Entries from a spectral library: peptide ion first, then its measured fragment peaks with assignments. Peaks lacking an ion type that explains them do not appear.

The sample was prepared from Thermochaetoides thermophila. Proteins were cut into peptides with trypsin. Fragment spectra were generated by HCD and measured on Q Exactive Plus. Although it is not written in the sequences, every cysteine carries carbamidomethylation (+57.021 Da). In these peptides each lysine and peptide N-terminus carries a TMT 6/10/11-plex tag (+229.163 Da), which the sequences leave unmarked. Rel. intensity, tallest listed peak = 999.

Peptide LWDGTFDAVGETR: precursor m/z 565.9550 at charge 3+
mz=102.055 height=107 id=E immonium,
mz=120.080 height=999 id=F immonium,
mz=175.118 height=185 id=y1+,
mz=230.169 height=245 id=whole tag,
mz=276.166 height=248 id=y2+,
mz=343.253 height=160 id=b1+,
mz=462.229 height=613 id=y4+,
mz=529.331 height=79 id=b2+,
mz=561.296 height=311 id=y5+,
mz=632.334 height=382 id=y6+,
mz=644.359 height=315 id=b3+,
mz=701.380 height=319 id=b4+,
mz=747.360 height=359 id=y7+,
mz=774.432 height=131 id=a5+,
mz=784.417 height=310 id=b5-H2O+,
mz=802.427 height=414 id=b5+,
mz=894.425 height=126 id=y8+,
mz=1064.519 height=162 id=b7+,
mz=1135.557 height=82 id=b8+
Confidence: firm, 99%

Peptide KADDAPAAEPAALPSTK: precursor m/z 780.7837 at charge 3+
mz=141.102 height=52 id=int. AP-CO,
mz=169.097 height=130 id=int. AP,
mz=230.170 height=77 id=whole tag,
mz=240.134 height=215 id=int. APA,
mz=331.207 height=66 id=y4++,
mz=353.218 height=41 id=int. PAAL,
mz=369.177 height=30 id=int. PAAE,
mz=376.274 height=102 id=y1+,
mz=387.250 height=52 id=b3++,
mz=444.762 height=179 id=b4++,
mz=477.323 height=49 id=y2+,
mz=480.281 height=95 id=b5++,
mz=528.809 height=59 id=b6++,
mz=564.320 height=182 id=b7++,
mz=599.845 height=248 id=b8++,
mz=661.407 height=999 id=y4+,
mz=664.366 height=609 id=b9++,
mz=712.891 height=94 id=b10++,
mz=748.411 height=239 id=b11++,
mz=773.491 height=34 id=b3+,
mz=774.497 height=150 id=y5+,
mz=783.930 height=154 id=b12++,
mz=840.470 height=30 id=b13++,
mz=845.532 height=103 id=y6+,
mz=888.520 height=130 id=b4+,
mz=916.568 height=56 id=y7+,
mz=959.556 height=107 id=b5+,
mz=1013.619 height=279 id=y8+,
mz=1127.641 height=47 id=b7+,
mz=1142.660 height=37 id=y9+,
mz=1198.678 height=91 id=b8+,
mz=1299.722 height=33 id=a9+,
mz=1327.724 height=211 id=b9+
Confidence: firm, 99%

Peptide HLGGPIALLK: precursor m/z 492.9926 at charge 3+
mz=155.081 height=17 id=int. GP,
mz=157.133 height=36 id=int. IA-CO,
mz=183.149 height=89 id=int. PI-CO,
mz=185.128 height=16 id=int. IA,
mz=211.144 height=14 id=int. PI,
mz=230.170 height=94 id=whole tag,
mz=269.170 height=30 id=b3++,
mz=282.180 height=22 id=int. PIA,
mz=297.681 height=318 id=b4++,
mz=339.233 height=20 id=a1+,
mz=346.207 height=255 id=b5++,
mz=367.228 height=150 id=b1+,
mz=376.275 height=571 id=y1+,
mz=402.749 height=275 id=b6++,
mz=438.267 height=174 id=b7++,
mz=480.312 height=68 id=b2+,
mz=489.358 height=754 id=y2+,
mz=537.333 height=98 id=b3+,
mz=566.360 height=28 id=a4+,
mz=594.355 height=999 id=b4+,
mz=602.442 height=394 id=y3+,
mz=673.480 height=440 id=y4+,
mz=691.410 height=16 id=b5+,
mz=776.497 height=71 id=a6+,
mz=786.564 height=61 id=y5+,
mz=804.492 height=104 id=b6+,
mz=847.534 height=30 id=a7+,
mz=875.529 height=170 id=b7+,
mz=988.615 height=31 id=b8+
Confidence: firm, 99%

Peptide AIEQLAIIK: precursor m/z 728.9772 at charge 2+
mz=230.170 height=999 id=whole tag,
mz=273.212 height=193 id=a1+,
mz=301.206 height=637 id=b1+,
mz=376.275 height=975 id=y1+,
mz=386.295 height=144 id=a2+,
mz=414.290 height=422 id=b2+,
mz=489.359 height=596 id=y2+,
mz=515.336 height=77 id=a3+,
mz=543.333 height=526 id=b3+,
mz=602.443 height=424 id=y3+,
mz=643.396 height=101 id=a4+,
mz=671.391 height=699 id=b4+,
mz=673.480 height=661 id=y4+,
mz=719.972 height=161 id=precursor-H2O++,
mz=720.468 height=191 id=precursor-NH3++,
mz=756.484 height=142 id=a5+,
mz=784.475 height=595 id=b5+,
mz=786.565 height=340 id=y5+,
mz=855.513 height=920 id=b6+,
mz=897.600 height=81 id=y6-NH3+,
mz=914.622 height=325 id=y6+,
mz=940.598 height=54 id=a7+,
mz=968.596 height=677 id=b7+,
mz=1043.666 height=391 id=y7+,
mz=1081.681 height=325 id=b8+,
mz=1156.747 height=292 id=y8+
Confidence: firm, 99%

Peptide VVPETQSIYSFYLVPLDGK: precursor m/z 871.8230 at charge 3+
mz=120.081 height=103 id=F immonium,
mz=136.075 height=102 id=Y immonium,
mz=183.149 height=44 id=int. PL-CO,
mz=211.144 height=21 id=int. PL,
mz=230.170 height=61 id=whole tag,
mz=235.107 height=15 id=int. SF,
mz=249.159 height=19 id=int. IY-CO,
mz=277.154 height=23 id=int. IY,
mz=283.143 height=20 id=int. FY-CO,
mz=311.138 height=23 id=int. FY,
mz=329.238 height=27 id=b1+,
mz=376.275 height=42 id=y1+,
mz=379.733 height=64 id=y5++,
mz=380.159 height=34 id=int. YSF-H2O,
mz=398.170 height=35 id=int. YSF,
mz=428.306 height=156 id=b2+,
mz=433.296 height=256 id=y2+,
mz=548.323 height=144 id=y3+,
mz=654.402 height=97 id=b4+,
mz=661.407 height=62 id=y4+,
mz=737.438 height=14 id=b5-H2O+,
mz=740.449 height=25 id=y5-H2O+,
mz=755.450 height=70 id=b5+,
mz=758.460 height=999 id=y5+,
mz=857.528 height=155 id=y6+,
mz=883.507 height=87 id=b6+,
mz=952.529 height=191 id=b7-H2O+,
mz=1065.612 height=35 id=b8-H2O+,
mz=1083.624 height=129 id=b8+,
mz=1133.677 height=38 id=y8+,
mz=1246.686 height=41 id=b9+,
mz=1315.708 height=59 id=b10-H2O+,
mz=1333.716 height=22 id=b10+
Confidence: firm, 99%